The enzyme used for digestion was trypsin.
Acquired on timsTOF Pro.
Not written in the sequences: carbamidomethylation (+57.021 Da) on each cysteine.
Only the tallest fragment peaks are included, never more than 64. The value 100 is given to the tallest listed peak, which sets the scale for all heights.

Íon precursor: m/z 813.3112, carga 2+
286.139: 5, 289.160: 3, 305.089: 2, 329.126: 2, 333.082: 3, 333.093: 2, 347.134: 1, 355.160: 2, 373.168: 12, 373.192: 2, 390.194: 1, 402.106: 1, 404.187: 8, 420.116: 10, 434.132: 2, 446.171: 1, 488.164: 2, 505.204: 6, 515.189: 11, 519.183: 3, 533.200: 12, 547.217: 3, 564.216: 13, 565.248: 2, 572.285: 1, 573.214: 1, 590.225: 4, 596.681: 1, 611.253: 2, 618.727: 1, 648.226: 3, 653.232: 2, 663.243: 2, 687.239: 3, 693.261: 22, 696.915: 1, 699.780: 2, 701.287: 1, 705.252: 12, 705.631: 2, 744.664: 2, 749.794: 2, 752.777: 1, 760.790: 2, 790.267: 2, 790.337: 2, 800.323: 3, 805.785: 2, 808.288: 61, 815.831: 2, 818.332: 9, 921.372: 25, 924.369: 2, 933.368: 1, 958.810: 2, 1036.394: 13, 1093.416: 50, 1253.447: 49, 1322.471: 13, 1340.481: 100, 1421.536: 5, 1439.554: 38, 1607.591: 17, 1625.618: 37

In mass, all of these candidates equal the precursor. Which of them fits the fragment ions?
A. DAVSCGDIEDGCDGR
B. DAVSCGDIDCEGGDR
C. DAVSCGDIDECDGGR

C fits best.

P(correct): 0.99
Annotated peaks: 289.160: y3 | 404.187: y4 | 564.216: y5 | 693.261: y6 | 808.288: y7 | 921.372: y8 | 1036.394: y9 | 1093.416: y10 | 547.217: y10(2+) | 1253.447: y11 | 1340.481: y12 | 1439.554: y13 | 286.139: b3 | 373.168: b4 | 533.200: b5 | 590.225: b6 | 705.252: b7 | 818.332: b8 | 933.368: b9 | 790.267: y7-H2O | 1322.471: y12-H2O | 1421.536: y13-H2O | 355.160: b4-H2O | 515.189: b5-H2O | 687.239: b7-H2O | 800.323: b8-H2O | 505.204: a5 | 790.337: a8 | 1625.618: p | 305.089: internal SCG | 333.082: internal CGD | 420.116: internal SCGD | 446.171: internal CGDI